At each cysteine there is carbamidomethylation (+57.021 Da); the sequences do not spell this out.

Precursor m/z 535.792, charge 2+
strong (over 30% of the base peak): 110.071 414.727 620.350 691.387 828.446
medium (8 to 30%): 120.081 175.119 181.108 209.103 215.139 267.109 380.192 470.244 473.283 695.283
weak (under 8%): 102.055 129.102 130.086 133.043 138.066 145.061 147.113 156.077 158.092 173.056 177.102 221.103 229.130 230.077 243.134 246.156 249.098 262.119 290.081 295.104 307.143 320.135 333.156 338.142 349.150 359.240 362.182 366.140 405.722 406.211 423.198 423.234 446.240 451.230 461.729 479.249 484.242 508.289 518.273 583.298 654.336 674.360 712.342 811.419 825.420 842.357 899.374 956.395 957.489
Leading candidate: LEHAFNIAR
Reliability: 99%
Mods: none | Calculated mass: 1069.5669 Da | Share of listed intensity explained: 83% | Backbone bonds with an ion: 8 of 8 | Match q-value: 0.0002 | Source protein: Dystrophin (DMD, P11532) | Location: 196-204 | Species: Homo sapiens | Neutral mass: 1069.569 Da | Residues whose order the peaks leave open: none
Annotation: imm(E) (102.055), imm(H) (110.071), imm(F) (120.081), y1-NH3 (158.092), y1 (175.119), internal HA-CO (181.108), internal HA (209.103), a2 (215.139), y2-NH3 (229.130), b2 (243.134), y2 (246.156), internal EH-H2O (249.098), internal FN (262.119), internal EH (267.109), internal AFN (333.156), y3 (359.240), b3-H2O (362.182), b3 (380.192), y7-NH3++ (406.211), y7++ (414.727), a4 (423.234), internal AFNI (446.240), b4 (451.230), y8-H2O++ (470.244), y4 (473.283), y8++ (479.249), y5 (620.350), y6-NH3 (674.360), y6 (691.387), b6 (712.342), y7-NH3 (811.419), b7 (825.420), y7 (828.446), y8 (957.489)
Probable co-eluting peptide: DGGFCEVCK, 2+, precursor 536.22. Ions: y1 (147.113), b2 (173.056), b3 (230.077), y2 (307.143), y5 (695.283), y6 (842.357), y7 (899.374), y8 (956.395)

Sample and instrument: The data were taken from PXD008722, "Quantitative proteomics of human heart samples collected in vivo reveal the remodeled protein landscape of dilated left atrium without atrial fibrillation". This sample is of Homo sapiens origin. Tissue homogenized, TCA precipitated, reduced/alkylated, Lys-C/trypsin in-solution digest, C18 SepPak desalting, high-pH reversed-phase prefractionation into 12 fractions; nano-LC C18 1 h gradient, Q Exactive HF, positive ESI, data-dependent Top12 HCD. Sample details: material: right atrium biopsy; clinical group: mitral valve regurgitation; fraction: 6. The protein sample was treated with trypsin for digestion. Fragmentation: HCD.